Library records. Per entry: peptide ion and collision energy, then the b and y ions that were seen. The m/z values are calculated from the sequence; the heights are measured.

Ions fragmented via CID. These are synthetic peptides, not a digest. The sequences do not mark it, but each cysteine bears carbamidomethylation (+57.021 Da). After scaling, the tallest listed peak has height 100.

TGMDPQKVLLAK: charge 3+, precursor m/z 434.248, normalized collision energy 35
448.800  100 y8^2+
600.344  66 y11^2+
571.834  64 y10^2+
405.144  38 b4
506.314  10 y9^2+
159.076  7 b2
444.318  5 y4
543.386  4 y5
331.234  4 y3
290.117  3 b3
671.481  3 y6
336.244  2 y6^2+
429.213  2 b8^2+
630.255  2 b6
485.755  2 b9^2+
400.274  2 y7^2+
218.150  2 y2
147.113  1 y1
272.197  1 y5^2+
379.679  1 b7^2+
577.816  1 b11^2+
758.350  1 b7
799.540  1 y7
857.419  1 b8
896.593  1 y8
970.503  1 b9
1011.620  1 y9

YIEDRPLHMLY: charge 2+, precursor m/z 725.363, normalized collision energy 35
634.826  100 b10^2+
578.284  93 b9^2+
643.832  32 y10^2+
512.764  17 b8^2+
1155.562  15 b9
677.325  11 b5
1024.521  10 b8
929.503  7 y7
887.462  7 b7
587.290  6 y9^2+
521.224  6 b4
1173.572  5 y9
295.165  5 y2
563.265  5 y4
444.235  3 b7^2+
406.197  3 b3
465.255  2 y7^2+
339.166  2 b5^2+
773.401  2 y6
277.155  2 b2
1268.646  2 b10
387.204  2 y6^2+
387.693  2 b6^2+
1044.530  2 y8
774.378  1 b6
426.206  1 y3
1286.656  1 y10

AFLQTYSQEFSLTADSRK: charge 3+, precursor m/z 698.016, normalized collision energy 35
816.897  100 y14^2+
880.926  95 y15^2+
937.468  74 y16^2+
766.373  49 y13^2+
684.841  27 y12^2+
332.197  10 b3
219.113  8 b2
561.303  7 b5
641.325  7 y11^2+
724.366  5 b6
460.255  5 b4
576.310  4 y5
677.358  3 y6
939.457  2 b8
390.246  2 y3
577.296  2 y10^2+
811.398  2 b7
1011.002  1 y17^2+
877.474  1 y8
439.241  1 y8^2+
505.273  1 y4
339.182  1 y6^2+
790.442  1 y7
1068.500  1 b9
1215.568  1 b10
1153.585  1 y10
1024.542  1 y9
1281.643  1 y11
253.140  1 y4^2+
1415.684  1 b12
303.214  1 y2
1368.675  1 y12

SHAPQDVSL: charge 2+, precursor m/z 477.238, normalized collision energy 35
735.342  100 b7
411.691  64 b8^2+
219.134  62 y2
822.374  19 b8
368.175  17 b7^2+
521.247  7 b5
636.274  6 b6
433.229  5 y4
318.202  3 y3
318.640  3 b6^2+
296.135  2 b3
658.341  2 y6
225.098  1 b2
729.378  1 y7
393.188  1 b4
261.127  1 b5^2+
561.288  1 y5
197.098  1 b4^2+
866.437  1 y8

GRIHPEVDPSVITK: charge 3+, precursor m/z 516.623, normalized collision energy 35
464.273  100 b4
542.798  57 y10^2+
644.398  48 y6
452.735  37 b8^2+
345.688  31 b6^2+
858.493  21 y8
759.425  15 y7
594.312  13 b11^2+
395.222  10 b7^2+
650.854  9 b12^2+
544.778  6 b10^2+
248.160  6 y2
904.464  5 b8
701.378  5 b13^2+
322.703  4 y6^2+
361.245  3 y3
987.536  3 y9
690.368  2 b6
501.262  2 b9^2+
789.437  2 b7
281.166  2 b5^2+
547.345  2 y5
327.214  2 b3
460.313  2 y4
214.130  1 b2
1187.617  1 b11
232.640  1 b4^2+
494.271  1 y9^2+
1084.589  1 y10
611.327  1 y11^2+
380.216  1 y7^2+
429.750  1 y8^2+
561.326  1 b5
745.920  1 y13^2+
147.113  1 y1
1088.548  1 b10
274.176  1 y5^2+
181.126  1 y3^2+
1300.701  1 b12
1001.516  1 b9

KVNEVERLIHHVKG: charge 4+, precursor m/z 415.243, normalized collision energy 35
220.634  100 y4^2+
406.903  78 b10^3+
477.600  78 y12^3+
609.851  60 b10^2+
396.572  33 y10^3+
658.875  26 y11^2+
715.897  24 y12^2+
440.262  24 y4
594.354  21 y10^2+
544.820  16 y9^2+
541.322  16 b9^2+
480.299  15 y8^2+
303.203  14 y3
528.311  11 b13^3+
471.256  10 b4
452.590  10 b11^3+
320.535  10 y8^3+
577.320  8 y5
289.164  7 y5^2+
402.248  7 y7^2+
485.612  7 b12^3+
204.134  6 y2
228.171  6 b2
484.780  4 b8^2+
727.915  4 b12^2+
363.549  3 y9^3+
678.381  3 b11^2+
428.238  3 b7^2+
439.586  2 y11^3+
342.214  2 b3
570.325  2 b5
268.501  2 y7^3+
699.367  1 b6
345.706  1 y6^2+
361.217  1 b9^3+
855.468  1 b7
350.187  1 b6^2+
690.405  1 y6
1081.636  1 b9
236.132  1 b4^2+
193.112  1 y5^3+
147.425  1 y4^3+
152.105  1 y3^2+
803.489  1 y7
968.552  1 b8
959.590  1 y8
765.431  1 y13^2+

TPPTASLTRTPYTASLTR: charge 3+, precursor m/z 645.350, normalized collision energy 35
868.471  100 y16^2+
633.844  10 y11^2+
733.902  8 y13^2+
819.944  7 y15^2+
769.409  7 b8
769.420  7 y14^2+
513.783  4 b10^2+
690.386  3 y12^2+
908.484  3 y8
583.320  2 y10^2+
199.108  2 b2
811.431  2 y7
454.745  1 y8^2+
694.364  1 b13^2+
547.320  1 y5
1026.558  1 b10
463.259  1 b9^2+
476.283  1 y4
468.245  1 b5
916.997  1 y17^2+
562.309  1 b11^2+
1009.531  1 y9
668.361  1 b7
505.269  1 y9^2+
296.160  1 b3
555.277  1 b6
389.251  1 y3
397.208  1 b4
925.510  1 b9
773.399  1 b15^2+
276.167  1 y2
880.465  1 b17^2+
406.219  1 y7^2+
648.367  1 y6
1286.674  1 b12
195.129  1 y3^2+
1165.632  1 y10
238.645  1 y4^2+
1545.791  1 b15

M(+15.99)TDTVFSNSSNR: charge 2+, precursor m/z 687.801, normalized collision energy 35
811.369  100 y7
664.301  40 y6
910.438  19 y8
564.233  18 b5
577.269  12 y5
463.226  12 y4
1011.485  12 y9
1126.512  11 y10
711.302  11 b6
465.165  9 b4
376.194  5 y3
364.117  5 b3
798.334  5 b7
249.090  5 b2
912.377  4 b8
999.409  2 b9
289.162  2 y2
1200.484  2 b11
1086.441  2 b10
1227.560  1 y11
614.284  1 y11^2+
506.246  1 y9^2+
332.654  1 y6^2+
406.188  1 y7^2+

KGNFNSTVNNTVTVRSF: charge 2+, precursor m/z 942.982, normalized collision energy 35
1037.537  100 y9
609.336  89 y5
1324.686  53 y12
1136.606  46 y10
816.926  42 b15^2+
409.219  40 y3
1438.729  37 y13
1237.654  37 y11
1276.628  32 b12
708.404  30 y6
809.452  30 y7
923.495  29 y8
848.426  25 b8
860.442  25 b16^2+
508.288  19 y4
1476.744  18 b14
1756.861  11 y16
1585.797  11 y14
878.934  11 y16^2+
561.278  10 b5
749.358  9 b7
1076.512  8 b10
1177.560  8 b11
1377.676  7 b13
648.310  6 b6
962.469  6 b9
447.235  4 b4
1699.840  4 y15
589.283  2 b11^2+
300.167  2 b3
850.424  2 y15^2+
793.402  2 y14^2+
619.330  2 y11^2+
462.251  1 y8^2+
689.341  1 b13^2+
638.818  1 b12^2+
519.272  1 y9^2+

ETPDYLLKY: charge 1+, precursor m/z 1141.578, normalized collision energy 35
814.435  100 y6
832.409  59 b7
911.487  48 y7
699.408  34 y5
719.325  30 b6
1012.535  19 y8
960.504  12 b8
536.344  9 y4
423.260  7 y3
606.241  6 b5
443.177  6 b4
328.150  1 b3

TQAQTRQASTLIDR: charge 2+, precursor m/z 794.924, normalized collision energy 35
1414.729  100 b13
903.489  18 y8
704.394  17 y6
1186.617  12 b11
775.431  11 y7
686.358  11 b6
1299.702  11 b12
885.454  10 b8
617.362  8 y5
403.230  7 y3
1073.533  6 b10
744.400  5 y13^2+
680.371  5 y12^2+
707.868  5 b13^2+
290.146  5 y2
516.314  5 y4
580.823  5 y10^2+
537.270  4 b10^2+
530.257  4 b5
530.299  4 y9^2+
972.486  4 b9
814.417  3 b7
443.230  3 b8^2+
301.151  3 b3
230.114  3 b2
650.354  2 b12^2+
429.209  2 b4
452.248  1 y8^2+
1059.591  1 y9
1359.734  1 y12
388.219  1 y7^2+
1160.638  1 y10
1288.697  1 y11

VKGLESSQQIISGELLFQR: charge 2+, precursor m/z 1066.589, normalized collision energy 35
949.510  100 y8
1183.668  44 b11
862.478  40 y7
1175.678  39 y10
1605.859  36 y14
676.414  30 y5
1303.737  28 y11
1518.828  19 y13
957.500  18 b9
450.246  17 y3
563.330  17 y4
1682.932  16 b16
1270.700  15 b12
1431.795  15 y12
1734.902  14 y15
1456.764  13 b14
1569.848  12 b15
829.441  11 b8
1905.008  9 y17
1017.055  8 y18^2+
805.457  8 y6
527.319  7 b5
1830.001  6 b17
1958.059  6 b18
1062.594  5 y9
1070.584  5 b10
701.383  4 b7
1327.722  4 b13
614.351  4 b6
1847.986  2 y16
924.497  1 y16^2+
915.504  1 b17^2+
652.372  1 y11^2+
398.276  1 b4
979.533  1 b18^2+
303.178  1 y2
759.917  1 y13^2+
664.364  1 b13^2+
803.433  1 y14^2+
728.886  1 b14^2+
785.428  1 b15^2+
479.254  1 b9^2+
535.796  1 b10^2+
867.955  1 y15^2+
592.338  1 b11^2+
588.343  1 y10^2+